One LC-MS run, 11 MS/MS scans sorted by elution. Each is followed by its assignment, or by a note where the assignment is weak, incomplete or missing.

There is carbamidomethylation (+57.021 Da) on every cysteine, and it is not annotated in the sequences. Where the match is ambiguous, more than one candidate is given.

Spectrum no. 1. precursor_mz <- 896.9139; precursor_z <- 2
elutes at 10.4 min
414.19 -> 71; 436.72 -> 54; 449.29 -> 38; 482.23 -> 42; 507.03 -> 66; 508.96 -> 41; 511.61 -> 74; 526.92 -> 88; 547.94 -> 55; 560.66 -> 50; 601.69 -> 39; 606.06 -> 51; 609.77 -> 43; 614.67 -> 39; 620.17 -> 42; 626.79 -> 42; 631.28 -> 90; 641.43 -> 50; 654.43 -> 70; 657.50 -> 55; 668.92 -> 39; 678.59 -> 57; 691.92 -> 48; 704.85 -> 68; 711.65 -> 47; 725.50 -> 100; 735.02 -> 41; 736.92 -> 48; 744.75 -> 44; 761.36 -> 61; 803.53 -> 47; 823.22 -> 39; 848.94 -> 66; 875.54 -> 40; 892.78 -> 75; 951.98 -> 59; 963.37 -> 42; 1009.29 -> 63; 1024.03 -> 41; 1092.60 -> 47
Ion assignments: no assignments
Putative IDs: no peptide assigned

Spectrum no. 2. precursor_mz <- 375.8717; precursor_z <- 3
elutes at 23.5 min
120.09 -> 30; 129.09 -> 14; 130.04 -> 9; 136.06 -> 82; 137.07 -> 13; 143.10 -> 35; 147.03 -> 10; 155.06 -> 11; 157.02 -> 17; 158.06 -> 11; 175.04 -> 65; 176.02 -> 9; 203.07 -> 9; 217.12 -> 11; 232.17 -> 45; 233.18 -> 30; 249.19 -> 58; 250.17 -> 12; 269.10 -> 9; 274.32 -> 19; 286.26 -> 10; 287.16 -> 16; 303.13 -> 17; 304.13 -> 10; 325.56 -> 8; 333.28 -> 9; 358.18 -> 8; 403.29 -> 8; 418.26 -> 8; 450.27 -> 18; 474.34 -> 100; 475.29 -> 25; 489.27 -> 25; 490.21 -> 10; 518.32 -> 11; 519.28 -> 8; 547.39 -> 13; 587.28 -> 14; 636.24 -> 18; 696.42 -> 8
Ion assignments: no assignments
Putative IDs: unknown

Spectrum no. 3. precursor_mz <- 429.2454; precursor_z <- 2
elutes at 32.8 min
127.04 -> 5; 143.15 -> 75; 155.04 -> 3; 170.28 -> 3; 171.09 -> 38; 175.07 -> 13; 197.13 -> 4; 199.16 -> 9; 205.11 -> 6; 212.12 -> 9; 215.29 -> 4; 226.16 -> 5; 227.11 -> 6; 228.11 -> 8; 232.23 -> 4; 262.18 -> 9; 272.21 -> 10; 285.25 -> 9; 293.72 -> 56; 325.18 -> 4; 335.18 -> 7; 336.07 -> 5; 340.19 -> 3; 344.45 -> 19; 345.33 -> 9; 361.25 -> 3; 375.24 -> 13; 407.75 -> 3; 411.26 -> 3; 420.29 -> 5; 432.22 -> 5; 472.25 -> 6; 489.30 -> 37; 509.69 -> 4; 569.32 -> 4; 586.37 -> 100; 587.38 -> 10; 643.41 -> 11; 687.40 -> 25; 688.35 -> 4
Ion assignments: a(2) at 143.15, b(2) at 171.09, y(1) at 175.07, y(2) at 262.18, b(3) at 272.21, y(5)²⁺ at 293.72, y(6)²⁺ at 344.45, y(3) at 375.24, prec-H2O²⁺ at 420.29, y(4)-NH3 at 472.25, y(4) at 489.30, y(5)-NH3 at 569.32, y(5) at 586.37, y(5) 13C at 587.38, y(6) at 687.40, y(6) 13C at 688.35
Putative IDs:
#1 GITPNLSR	fairly high, 90%
Calculated monoisotopic mass: 856.4767 Da | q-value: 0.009 | Order not fixed by the main ion series: G1-I2

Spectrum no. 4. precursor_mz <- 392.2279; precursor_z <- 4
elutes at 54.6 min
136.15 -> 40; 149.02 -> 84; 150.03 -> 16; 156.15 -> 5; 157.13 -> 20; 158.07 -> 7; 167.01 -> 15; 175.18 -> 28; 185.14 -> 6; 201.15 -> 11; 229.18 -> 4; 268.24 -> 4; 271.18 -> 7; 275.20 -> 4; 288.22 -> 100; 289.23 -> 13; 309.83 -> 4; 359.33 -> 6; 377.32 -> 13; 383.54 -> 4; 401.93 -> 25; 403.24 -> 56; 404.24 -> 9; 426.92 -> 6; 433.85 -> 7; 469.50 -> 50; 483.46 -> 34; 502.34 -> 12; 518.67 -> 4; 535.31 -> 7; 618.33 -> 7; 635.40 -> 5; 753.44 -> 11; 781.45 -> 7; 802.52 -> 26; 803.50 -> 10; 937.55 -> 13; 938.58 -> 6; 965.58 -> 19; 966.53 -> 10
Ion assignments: immonium Y at 136.15, a(2) or y(1)-H2O at 157.13, y(1) at 175.18, b(2) at 185.14, y(2)-NH3 at 271.18, y(2) at 288.22, b(8)²⁺ at 401.93, y(3) at 403.24, y(3) 13C at 404.24, b(9)²⁺ at 483.46, y(4) at 502.34, b(5) at 535.31, b(8) at 802.52, b(8) 13C at 803.50, a(9) at 937.55, b(9) at 965.58, b(9) 13C at 966.53
Putative IDs:
#1 ALGHRPLGYVVDLR	high, 98%
Calculated monoisotopic mass: 1564.8838 Da | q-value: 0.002 | Order not fixed by the main ion series: A1-L2, G3-R5, P6-G8

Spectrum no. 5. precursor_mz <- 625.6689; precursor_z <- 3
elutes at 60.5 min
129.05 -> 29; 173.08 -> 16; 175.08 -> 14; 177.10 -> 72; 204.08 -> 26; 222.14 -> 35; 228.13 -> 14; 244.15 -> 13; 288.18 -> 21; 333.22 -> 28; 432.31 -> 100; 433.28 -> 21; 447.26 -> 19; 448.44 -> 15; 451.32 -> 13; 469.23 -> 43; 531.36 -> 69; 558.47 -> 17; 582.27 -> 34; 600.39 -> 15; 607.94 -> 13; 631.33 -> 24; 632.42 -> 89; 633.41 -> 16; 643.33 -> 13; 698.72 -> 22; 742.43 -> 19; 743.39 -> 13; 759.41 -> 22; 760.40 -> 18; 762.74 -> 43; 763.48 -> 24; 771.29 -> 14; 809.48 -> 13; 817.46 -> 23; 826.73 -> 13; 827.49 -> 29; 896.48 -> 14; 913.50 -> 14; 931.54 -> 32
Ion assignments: no assignments
Putative IDs: unknown

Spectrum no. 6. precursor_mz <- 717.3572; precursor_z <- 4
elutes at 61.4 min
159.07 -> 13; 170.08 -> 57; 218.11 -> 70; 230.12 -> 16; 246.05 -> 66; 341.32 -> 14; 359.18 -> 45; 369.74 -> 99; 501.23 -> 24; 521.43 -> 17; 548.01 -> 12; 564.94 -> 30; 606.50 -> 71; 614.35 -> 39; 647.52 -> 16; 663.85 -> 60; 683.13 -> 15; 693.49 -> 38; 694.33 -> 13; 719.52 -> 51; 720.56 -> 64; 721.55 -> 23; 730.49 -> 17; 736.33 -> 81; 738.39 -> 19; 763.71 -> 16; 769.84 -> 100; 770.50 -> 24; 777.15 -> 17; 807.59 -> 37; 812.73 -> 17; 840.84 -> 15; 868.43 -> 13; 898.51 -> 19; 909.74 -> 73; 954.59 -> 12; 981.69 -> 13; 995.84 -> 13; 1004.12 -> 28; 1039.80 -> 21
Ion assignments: no assignments
Putative IDs: not identified

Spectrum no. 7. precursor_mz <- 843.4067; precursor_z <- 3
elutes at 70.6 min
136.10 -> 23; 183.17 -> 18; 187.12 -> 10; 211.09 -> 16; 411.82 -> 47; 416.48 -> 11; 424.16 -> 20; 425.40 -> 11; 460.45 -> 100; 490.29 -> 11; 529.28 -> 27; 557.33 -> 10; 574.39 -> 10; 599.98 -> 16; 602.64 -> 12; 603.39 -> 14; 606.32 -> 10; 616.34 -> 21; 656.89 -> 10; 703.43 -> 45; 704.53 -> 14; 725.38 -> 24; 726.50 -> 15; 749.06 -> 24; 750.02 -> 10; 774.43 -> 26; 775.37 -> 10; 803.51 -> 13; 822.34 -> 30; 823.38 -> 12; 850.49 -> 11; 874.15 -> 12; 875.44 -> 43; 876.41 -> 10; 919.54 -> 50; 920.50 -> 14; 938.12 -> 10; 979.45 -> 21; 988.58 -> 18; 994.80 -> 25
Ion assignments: immonium Y at 136.10, b(9)²⁺ at 490.29, y(5) at 529.28, y(12)²⁺ at 599.98, y(6) at 616.34, b(12)-H2O²⁺ at 656.89, y(7) at 703.43, y(7) 13C at 704.53, y(8) at 774.43, b(8) at 850.49, y(9) at 875.44, y(9) 13C at 876.41, b(9) at 979.45, y(10) at 988.58
Putative IDs:
#1 RMEAGGFTEYSTPILTASSPEGAR	fairly high, 90%
Calculated monoisotopic mass: 2527.2013 Da | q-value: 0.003 | Order not fixed by the main ion series: R1-T8, Y10-T12, P13-I14, P20-R24

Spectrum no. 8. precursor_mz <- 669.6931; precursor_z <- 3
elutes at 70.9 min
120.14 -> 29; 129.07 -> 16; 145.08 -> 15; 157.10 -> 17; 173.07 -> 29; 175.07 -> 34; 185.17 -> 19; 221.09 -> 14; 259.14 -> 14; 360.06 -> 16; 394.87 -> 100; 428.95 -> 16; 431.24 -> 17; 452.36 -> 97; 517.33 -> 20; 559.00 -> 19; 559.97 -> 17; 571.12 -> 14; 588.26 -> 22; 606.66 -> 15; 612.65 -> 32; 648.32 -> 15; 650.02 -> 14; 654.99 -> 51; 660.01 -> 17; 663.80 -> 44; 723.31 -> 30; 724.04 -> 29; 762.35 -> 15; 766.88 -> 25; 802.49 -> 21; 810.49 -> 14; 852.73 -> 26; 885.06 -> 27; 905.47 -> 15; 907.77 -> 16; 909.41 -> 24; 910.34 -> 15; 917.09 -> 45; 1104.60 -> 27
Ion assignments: immonium F at 120.14, a(2) at 145.08, y(1)-H2O at 157.10, b(2) at 173.07, y(1) at 175.07, y(4)²⁺ at 259.14, y(7)²⁺ at 394.87, y(8)²⁺ at 452.36, y(4) at 517.33, y(5) at 588.26, y(16)³⁺ at 612.65, prec-H2O³⁺ at 663.80, y(13)-NH3²⁺ or y(13)-H2O²⁺ at 766.88, b(17)²⁺ at 917.09, b(10) at 1104.60
Putative IDs:
#1 TALTAFREVDDSLASVRR	fairly high, 90%
Calculated monoisotopic mass: 2006.0545 Da | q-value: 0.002 | Order not fixed by the main ion series: T1-A2, L3-D10, S12-L13, S15-R17

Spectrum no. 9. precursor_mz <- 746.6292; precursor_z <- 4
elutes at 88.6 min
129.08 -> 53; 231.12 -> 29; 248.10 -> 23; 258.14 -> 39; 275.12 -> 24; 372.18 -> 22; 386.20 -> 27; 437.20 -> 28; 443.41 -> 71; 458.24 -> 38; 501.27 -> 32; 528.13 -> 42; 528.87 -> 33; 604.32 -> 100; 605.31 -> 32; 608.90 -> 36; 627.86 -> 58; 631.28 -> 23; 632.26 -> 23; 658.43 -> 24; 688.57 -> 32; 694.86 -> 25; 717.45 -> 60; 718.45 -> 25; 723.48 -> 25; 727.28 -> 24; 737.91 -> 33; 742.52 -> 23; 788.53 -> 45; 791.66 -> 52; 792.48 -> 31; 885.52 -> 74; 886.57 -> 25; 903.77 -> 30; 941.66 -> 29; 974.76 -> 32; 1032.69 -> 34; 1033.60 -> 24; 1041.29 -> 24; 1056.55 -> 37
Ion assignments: y(1)-H2O at 129.08, a(2) at 248.10, b(2)-H2O or y(2)-NH3 at 258.14, y(2) at 275.12, b(3)-NH3 at 372.18, y(3)-H2O at 386.20, y(8)²⁺ at 443.41, y(5) at 604.32, y(5) 13C at 605.31, b(5)-H2O at 631.28, b(5)-NH3 at 632.26, y(6) at 717.45, y(6) 13C at 718.45, prec-H2O⁴⁺ at 742.52, y(7) at 788.53, y(8) at 885.52, y(8) 13C at 886.57, y(24)³⁺ or b(24)³⁺ at 903.77, y(18)²⁺ at 974.76, b(18)-H2O²⁺ at 1041.29
Putative IDs:
#1 QFLEMMQKPDVDHIEGLSPAISIEQK	low, 60%

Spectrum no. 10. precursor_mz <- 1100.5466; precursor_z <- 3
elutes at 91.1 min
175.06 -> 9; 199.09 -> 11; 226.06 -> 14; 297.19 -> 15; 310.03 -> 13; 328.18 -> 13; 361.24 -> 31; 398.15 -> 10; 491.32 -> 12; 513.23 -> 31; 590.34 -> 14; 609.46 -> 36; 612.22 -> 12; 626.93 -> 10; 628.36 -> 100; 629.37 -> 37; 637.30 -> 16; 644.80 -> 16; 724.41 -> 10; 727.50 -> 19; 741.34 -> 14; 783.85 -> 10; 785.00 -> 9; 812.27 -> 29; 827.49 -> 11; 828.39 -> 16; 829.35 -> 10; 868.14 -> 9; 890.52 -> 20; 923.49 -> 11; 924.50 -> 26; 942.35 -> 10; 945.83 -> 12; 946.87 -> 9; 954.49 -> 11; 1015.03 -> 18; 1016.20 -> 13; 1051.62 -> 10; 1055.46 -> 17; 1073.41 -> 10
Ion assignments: no assignments
Putative IDs: no peptide assigned

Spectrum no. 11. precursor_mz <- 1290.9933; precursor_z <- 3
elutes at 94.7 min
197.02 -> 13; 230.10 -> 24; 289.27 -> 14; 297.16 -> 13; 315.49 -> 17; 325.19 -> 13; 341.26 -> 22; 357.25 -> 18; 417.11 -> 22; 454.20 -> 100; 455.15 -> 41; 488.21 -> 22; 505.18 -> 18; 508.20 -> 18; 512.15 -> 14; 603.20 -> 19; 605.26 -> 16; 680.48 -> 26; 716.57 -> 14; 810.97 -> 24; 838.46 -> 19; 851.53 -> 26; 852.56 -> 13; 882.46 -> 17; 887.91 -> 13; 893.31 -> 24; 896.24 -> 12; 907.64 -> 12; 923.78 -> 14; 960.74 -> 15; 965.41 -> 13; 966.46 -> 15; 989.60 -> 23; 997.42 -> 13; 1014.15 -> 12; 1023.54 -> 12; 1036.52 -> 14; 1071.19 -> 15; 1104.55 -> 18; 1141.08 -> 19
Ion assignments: no assignments
Putative IDs: no confident match

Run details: The study covers Rhizobium sp. Leaf68 and Sphingomonas sp. Leaf257. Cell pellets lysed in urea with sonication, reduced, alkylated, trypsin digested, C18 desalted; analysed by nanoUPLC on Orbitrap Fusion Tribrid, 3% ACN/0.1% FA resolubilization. The sample was digested using trypsin. Fragmentation by HCD; spectra measured on Orbitrap Fusion. Fragments were measured at unit resolution, so match them within 0.5 m/z.